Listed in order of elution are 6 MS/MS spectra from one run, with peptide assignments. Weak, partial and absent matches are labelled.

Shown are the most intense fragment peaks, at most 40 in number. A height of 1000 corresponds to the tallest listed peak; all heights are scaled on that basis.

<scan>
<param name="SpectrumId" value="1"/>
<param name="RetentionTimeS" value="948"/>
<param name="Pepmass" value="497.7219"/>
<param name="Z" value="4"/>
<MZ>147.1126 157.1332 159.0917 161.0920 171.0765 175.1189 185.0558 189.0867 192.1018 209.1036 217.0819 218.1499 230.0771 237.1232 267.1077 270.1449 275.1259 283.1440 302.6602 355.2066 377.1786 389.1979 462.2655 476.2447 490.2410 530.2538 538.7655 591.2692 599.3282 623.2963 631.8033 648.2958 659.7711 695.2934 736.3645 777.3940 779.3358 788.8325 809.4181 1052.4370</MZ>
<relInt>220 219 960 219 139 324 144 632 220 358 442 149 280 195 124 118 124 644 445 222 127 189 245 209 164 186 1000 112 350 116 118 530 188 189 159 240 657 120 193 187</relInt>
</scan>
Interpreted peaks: 147.11 is y1 | 218.15 is y2 | 355.21 is y3 | 1052.44 is y9 | 659.77 is y11²⁺ | 695.29 is y12²⁺ | 779.34 is y14-H2O²⁺ | 283.14 is a2
Peptide: FYTSVAHESNDDEHHAK selected as M+1, probability 0.90
Calculated mass: 1985.8504 Da; Protein's organism: Echinococcus multilocularis

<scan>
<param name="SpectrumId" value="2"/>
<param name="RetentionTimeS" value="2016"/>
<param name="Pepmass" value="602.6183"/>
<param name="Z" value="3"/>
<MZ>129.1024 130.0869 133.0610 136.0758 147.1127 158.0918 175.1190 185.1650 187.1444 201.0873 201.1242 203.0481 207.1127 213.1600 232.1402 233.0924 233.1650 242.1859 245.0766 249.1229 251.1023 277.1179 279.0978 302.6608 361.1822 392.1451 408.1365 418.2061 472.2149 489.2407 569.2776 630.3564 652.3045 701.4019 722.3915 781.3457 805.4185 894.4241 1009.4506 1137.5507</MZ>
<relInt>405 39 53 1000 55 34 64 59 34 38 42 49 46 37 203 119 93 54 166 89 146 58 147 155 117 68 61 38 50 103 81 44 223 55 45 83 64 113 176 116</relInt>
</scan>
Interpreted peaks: 175.12 is y1 | 232.14 is y2 | 361.18 is y3 | 489.24 is y4 | 652.30 is y5 | 781.35 is y6 | 894.42 is y7 | 1009.45 is y8 | 1137.55 is y9 | 569.28 is y9²⁺ | 279.10 is b2 | 408.14 is b3 | 158.09 is y1-NH3 | 472.21 is y4-NH3 | 251.10 is a2 | 242.19 is IK internal | 245.08 is DE internal | 249.12 is EF-CO internal | 277.12 is EF internal | 392.15 is DEF internal | 136.08 is Y immonium
Peptide: YDEFIKDLEYQEGR selected as M+1, probability 0.99
Calculated mass: 1803.8315 Da; Protein's organism: Echinococcus multilocularis

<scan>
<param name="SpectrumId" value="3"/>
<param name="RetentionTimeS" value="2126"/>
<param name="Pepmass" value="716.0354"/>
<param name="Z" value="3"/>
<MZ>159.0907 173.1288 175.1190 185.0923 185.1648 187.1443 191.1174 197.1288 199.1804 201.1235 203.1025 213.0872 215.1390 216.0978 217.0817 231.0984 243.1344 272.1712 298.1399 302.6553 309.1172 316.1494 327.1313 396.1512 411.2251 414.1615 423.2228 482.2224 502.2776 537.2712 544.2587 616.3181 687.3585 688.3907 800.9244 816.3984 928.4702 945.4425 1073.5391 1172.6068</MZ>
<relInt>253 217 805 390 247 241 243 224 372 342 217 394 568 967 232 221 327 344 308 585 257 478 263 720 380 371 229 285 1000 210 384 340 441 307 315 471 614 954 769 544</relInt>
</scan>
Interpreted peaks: 175.12 is y1 | 272.17 is y2 | 616.32 is y5 | 687.36 is y6 | 816.40 is y7 | 945.44 is y8 | 1073.54 is y9 | 537.27 is y9²⁺ | 1172.61 is y10 | 800.92 is y14²⁺ | 231.10 is b2 | 213.09 is b2-H2O | 327.13 is b3-H2O | 414.16 is b4-H2O | 203.10 is a2 | 173.13 is SI-CO internal | 187.14 is TI-CO internal | 197.13 is TI-H2O internal | 201.12 is SI internal | 215.14 is TI internal | 216.10 is TN internal | 298.14 is SID-H2O internal | 316.15 is SID internal | 159.09 is W immonium
Peptide: ETNSIDVTIVKEEAGTWPR selected as M+1, probability 0.99
Calculated mass: 2144.0750 Da; Protein's organism: Echinococcus multilocularis

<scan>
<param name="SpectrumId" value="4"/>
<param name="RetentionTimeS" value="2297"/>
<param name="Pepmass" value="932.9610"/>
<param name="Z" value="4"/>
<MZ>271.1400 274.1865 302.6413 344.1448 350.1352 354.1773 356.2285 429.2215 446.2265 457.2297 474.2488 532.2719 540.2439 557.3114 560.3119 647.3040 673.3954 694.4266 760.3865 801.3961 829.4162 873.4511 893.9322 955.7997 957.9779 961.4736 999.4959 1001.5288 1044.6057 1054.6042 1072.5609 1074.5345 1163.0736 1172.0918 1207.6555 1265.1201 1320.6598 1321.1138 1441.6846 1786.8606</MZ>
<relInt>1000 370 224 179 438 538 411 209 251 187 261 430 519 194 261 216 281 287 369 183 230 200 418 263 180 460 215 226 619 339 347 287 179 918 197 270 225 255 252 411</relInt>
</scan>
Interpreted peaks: 274.19 is y2 | 532.27 is y4 | 647.30 is y5 | 760.39 is y6 | 873.45 is y7 | 1001.53 is y8 | 1072.56 is y9 | 1786.86 is y15 | 893.93 is y15²⁺ | 957.98 is y16²⁺ | 1172.09 is y20²⁺ | 1265.12 is y22²⁺ | 1441.68 is y25²⁺ | 961.47 is y25³⁺ | 271.14 is b3 | 999.50 is y17-H2O²⁺ | 1163.07 is y20-H2O²⁺ | 829.42 is b8-NH3 | 350.14 is SFD internal | 354.18 is PQQ internal | 540.24 is PQQGE internal | 557.31 is PVMTK internal
Peptide: VGNLSFDLPQQGEPVMTKPYSEHTAQIIDEEVR selected as M+1, probability 0.80

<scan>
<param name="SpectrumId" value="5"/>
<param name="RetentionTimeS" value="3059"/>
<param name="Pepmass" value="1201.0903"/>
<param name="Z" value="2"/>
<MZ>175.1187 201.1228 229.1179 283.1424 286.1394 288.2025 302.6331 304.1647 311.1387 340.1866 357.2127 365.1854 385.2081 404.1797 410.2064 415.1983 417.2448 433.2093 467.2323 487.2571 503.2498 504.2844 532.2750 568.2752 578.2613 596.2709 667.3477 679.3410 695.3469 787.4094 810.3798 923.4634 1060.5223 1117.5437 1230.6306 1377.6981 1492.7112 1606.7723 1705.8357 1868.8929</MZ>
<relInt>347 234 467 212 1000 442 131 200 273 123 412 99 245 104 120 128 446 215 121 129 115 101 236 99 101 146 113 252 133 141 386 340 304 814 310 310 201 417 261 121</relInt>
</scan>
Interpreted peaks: 175.12 is y1 | 288.20 is y2 | 417.24 is y3 | 679.34 is y5 | 810.38 is y6 | 923.46 is y7 | 1060.52 is y8 | 1117.54 is y9 | 1230.63 is y10 | 1377.70 is y11 | 1492.71 is y12 | 1606.77 is y13 | 1705.84 is y14 | 229.12 is b2 | 286.14 is b3 | 385.21 is b4 | 532.28 is b5 | 1868.89 is b16 | 201.12 is a2 | 357.21 is a4 | 504.28 is a5 | 283.14 is FY-CO internal | 304.16 is GVF internal | 311.14 is FY internal | 410.21 is VFY internal | 433.21 is EGVF internal
Peptide: VEGVFYVNDFLGHLMFDELR selected as M+1, probability 0.99
Calculated mass: 2399.1620 Da; Protein's organism: Echinococcus multilocularis

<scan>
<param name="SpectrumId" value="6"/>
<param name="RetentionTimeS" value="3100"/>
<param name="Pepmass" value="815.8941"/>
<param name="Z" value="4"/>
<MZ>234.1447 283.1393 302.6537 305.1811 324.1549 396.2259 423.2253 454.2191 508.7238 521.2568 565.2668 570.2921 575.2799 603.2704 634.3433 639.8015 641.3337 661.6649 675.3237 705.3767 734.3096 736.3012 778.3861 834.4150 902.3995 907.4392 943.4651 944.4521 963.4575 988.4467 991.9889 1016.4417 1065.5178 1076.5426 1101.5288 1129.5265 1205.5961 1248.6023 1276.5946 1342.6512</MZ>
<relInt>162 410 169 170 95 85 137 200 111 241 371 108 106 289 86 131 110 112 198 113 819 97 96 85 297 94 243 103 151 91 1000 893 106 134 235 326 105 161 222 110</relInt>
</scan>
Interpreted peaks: 234.14 is y2 | 305.18 is y3 | 521.26 is y5 | 634.34 is y6 | 705.38 is y7 | 834.42 is y8 | 963.46 is y9 | 1076.54 is y10 | 1205.60 is y11 | 1342.65 is y12 | 943.47 is y17²⁺ | 991.99 is y18²⁺ | 661.66 is y18³⁺ | 1065.52 is y19²⁺ | 603.27 is b4 | 734.31 is b5 | 902.40 is b7 | 1016.44 is b8 | 508.72 is b8²⁺ | 1129.53 is b9 | 565.27 is b9²⁺ | 1276.59 is b10 | 988.45 is a8 | 1101.53 is a9 | 1248.60 is a10 | 283.14 is PAN internal | 324.15 is PPE internal | 396.23 is PANL internal | 423.23 is PPEV internal | 570.29 is PPEVF internal
Peptide: RWMEMPANLFPPEVFAHEIEEALSEASK selected as M+2, probability 0.99
Calculated mass: 3257.5526 Da; Protein's organism: Echinococcus multilocularis

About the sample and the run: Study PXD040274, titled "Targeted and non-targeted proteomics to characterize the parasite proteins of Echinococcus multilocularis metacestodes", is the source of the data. The sample comes from Echinococcus multilocularis. Experimental condition: material: metacestode vesicle tissue; method: nanoLC C18, Q Exactive, data-dependent label-free. Digestion enzyme: trypsin. Peptides were fragmented with HCD.